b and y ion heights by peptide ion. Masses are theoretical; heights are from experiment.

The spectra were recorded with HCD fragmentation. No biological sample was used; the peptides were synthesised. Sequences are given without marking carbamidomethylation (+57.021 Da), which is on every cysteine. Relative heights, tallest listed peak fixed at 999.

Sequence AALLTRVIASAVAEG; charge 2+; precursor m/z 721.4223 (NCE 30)
[205.082:170] y2
[256.166:90] b3
[276.119:240] y3
[369.250:50] b4
[375.187:60] y4
[419.779:100] b8 2+
[455.298:120] b9 2+
[498.814:190] b10 2+
[534.332:100] b11 2+
[626.398:60] b6
[725.467:120] b7
[838.551:320] b8
[909.588:320] b9
[996.620:220] b10
[1067.657:999] b11
[1166.726:460] b12
[1237.763:340] b13

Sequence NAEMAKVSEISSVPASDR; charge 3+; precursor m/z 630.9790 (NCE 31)
[175.119:90] y1
[273.138:220] y5 2+
[377.178:30] y3
[448.215:50] y4
[480.726:20] b9 2+
[537.268:20] b10 2+
[545.268:999] y5
[644.336:60] y6
[645.302:50] b6
[731.368:110] y7
[744.371:50] b7
[818.400:210] y8
[831.403:30] b8
[931.484:30] y9
[960.445:110] b9
[1073.530:30] b10
[1147.559:40] y11
[1246.627:10] y12
[1247.594:20] b12

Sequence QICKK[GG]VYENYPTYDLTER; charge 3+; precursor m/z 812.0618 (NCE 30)
[175.119:50] y1
[242.150:50] b2
[304.162:10] y2
[402.181:10] b3
[405.209:30] y3
[497.746:200] y8 2+
[518.293:110] y4
[530.276:20] b4
[579.277:30] y9 2+
[582.298:10] b8 2+
[633.320:80] y5
[639.319:10] b9 2+
[720.851:20] b10 2+
[796.384:140] y6
[871.482:30] b6
[897.431:190] y7
[994.484:999] y8
[1097.018:30] y16 2+
[1157.547:90] y9
[1271.590:60] y10
[1400.633:40] y11
[1440.694:20] b10
[1563.696:20] y12

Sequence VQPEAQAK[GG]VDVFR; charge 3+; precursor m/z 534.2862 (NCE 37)
[175.119:380] y1
[228.134:709] b2
[322.187:280] y2
[421.256:769] y3
[439.248:70] y6 2+
[474.767:50] y7 2+
[536.283:819] y4
[574.315:100] y9 2+
[635.351:999] y5
[638.836:40] y10 2+
[687.362:350] y11 2+
[877.489:579] y6
[948.526:899] y7
[1076.585:410] y8
[1147.622:769] y9
[1276.664:240] y10

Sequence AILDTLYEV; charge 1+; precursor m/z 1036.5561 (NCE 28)
[185.128:170] b2
[247.129:40] y2
[298.213:150] b3
[410.192:130] y3
[413.239:220] b4
[514.287:999] b5
[523.276:30] y4
[624.324:30] y5
[627.371:500] b6
[790.435:210] b7
[852.435:10] y7
[919.477:120] b8

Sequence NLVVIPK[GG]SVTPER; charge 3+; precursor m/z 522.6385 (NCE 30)
[175.119:20] y1
[228.134:140] b2
[327.203:110] b3
[401.214:70] y3
[426.271:40] b4
[465.754:10] y7 2+
[502.262:90] y4
[514.280:999] y8 2+
[539.355:10] b5
[570.822:170] y9 2+
[601.330:40] y5
[669.891:20] y11 2+
[688.362:110] y6
[930.500:20] y7
[1027.553:190] y8
[1140.637:20] y9

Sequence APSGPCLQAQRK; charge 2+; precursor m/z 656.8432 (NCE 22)
[147.113:80] y1
[169.097:130] b2
[303.214:120] y2
[313.151:110] b4
[372.230:300] y6 2+
[500.771:190] y8 2+
[502.310:180] y4
[529.282:629] y9 2+
[572.798:889] y10 2+
[583.790:400] b11 2+
[621.325:999] y11 2+
[630.368:130] y5
[743.452:100] y6
[1000.536:110] y8
[1144.589:290] y10

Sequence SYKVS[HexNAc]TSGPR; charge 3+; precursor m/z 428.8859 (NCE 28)
[251.103:333] b2
[329.193:123] y3
[379.198:333] b3
[478.266:999] b4
[517.273:771] y5

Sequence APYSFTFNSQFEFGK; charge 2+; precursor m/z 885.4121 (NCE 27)
[147.113:143] y1
[169.097:500] b2
[204.134:357] y2
[332.160:214] b3
[351.203:428] y3
[419.193:357] b4
[480.245:143] y4
[566.261:214] b5
[627.314:214] y5
[755.372:214] y6
[801.367:285] y13 2+
[842.404:285] y7
[849.894:785] y14 2+
[956.447:285] y8
[1103.516:500] y9
[1204.563:999] y10
[1351.632:500] y11
[1419.622:143] b12
[1438.664:571] y12
[1601.727:285] y13
[1623.711:143] b14